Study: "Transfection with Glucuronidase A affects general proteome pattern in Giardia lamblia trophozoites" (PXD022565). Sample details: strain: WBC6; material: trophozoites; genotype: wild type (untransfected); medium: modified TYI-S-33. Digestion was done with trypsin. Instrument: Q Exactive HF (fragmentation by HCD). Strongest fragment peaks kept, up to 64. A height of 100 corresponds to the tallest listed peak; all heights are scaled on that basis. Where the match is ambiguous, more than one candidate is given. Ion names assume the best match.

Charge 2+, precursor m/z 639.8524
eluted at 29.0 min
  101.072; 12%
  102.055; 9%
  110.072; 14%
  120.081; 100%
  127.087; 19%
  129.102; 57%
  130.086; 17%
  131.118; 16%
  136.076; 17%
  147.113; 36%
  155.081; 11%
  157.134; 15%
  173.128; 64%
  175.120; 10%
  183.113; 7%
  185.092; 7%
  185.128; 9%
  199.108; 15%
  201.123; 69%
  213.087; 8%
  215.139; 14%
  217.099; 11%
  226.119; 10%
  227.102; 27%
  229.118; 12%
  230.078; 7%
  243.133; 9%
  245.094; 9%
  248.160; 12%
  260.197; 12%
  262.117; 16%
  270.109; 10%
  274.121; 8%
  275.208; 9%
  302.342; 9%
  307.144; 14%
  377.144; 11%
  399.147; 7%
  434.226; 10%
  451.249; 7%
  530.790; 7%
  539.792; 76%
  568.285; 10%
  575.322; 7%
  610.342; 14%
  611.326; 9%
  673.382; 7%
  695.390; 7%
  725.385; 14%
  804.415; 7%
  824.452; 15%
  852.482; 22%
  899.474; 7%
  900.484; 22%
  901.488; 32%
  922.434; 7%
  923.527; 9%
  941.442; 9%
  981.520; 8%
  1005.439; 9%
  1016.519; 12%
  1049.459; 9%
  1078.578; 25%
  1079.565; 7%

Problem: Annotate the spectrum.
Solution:
mz,ion
147.113,y1
275.208,y2
852.482,y7
981.520,y8
1078.578,y9
539.792,y9^2+
201.123,b2
129.102,y1-H2O
130.086,y1-NH3
530.790,y9-H2O^2+
183.113,b2-H2O
173.128,a2
199.108,internal PE-CO
215.139,internal TL
227.102,internal PE
243.133,internal LE
102.055,immonium E
120.081,immonium F

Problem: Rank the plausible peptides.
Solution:
* SIPESFTLEKK (secure)

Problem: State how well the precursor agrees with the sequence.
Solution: Using the theoretical m/z of 639.8506, one obtains an error of +2.8 ppm.

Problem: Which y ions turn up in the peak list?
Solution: y1, y2, y7, y8 and y9.